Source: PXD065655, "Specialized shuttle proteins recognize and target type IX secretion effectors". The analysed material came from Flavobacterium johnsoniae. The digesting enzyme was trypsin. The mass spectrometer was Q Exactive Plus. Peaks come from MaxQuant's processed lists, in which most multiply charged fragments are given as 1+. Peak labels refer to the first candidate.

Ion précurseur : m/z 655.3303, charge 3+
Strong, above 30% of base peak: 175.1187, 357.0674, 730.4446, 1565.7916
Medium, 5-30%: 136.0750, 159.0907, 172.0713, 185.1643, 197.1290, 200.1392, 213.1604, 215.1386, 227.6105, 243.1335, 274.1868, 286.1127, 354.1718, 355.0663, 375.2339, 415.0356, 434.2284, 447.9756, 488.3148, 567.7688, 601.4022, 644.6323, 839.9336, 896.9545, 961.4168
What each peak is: imm. Y at 136.0750, imm. W at 159.0907, b2 at 172.0713, y1 at 175.1187, b3 at 286.1127, internal-KVF at 375.2339, y15++ at 839.9336, y16++ at 896.9545
Interpretation: NGNGYVGGIPQGKVFWDR (tentative)
Neutral mass: 1962.969 Da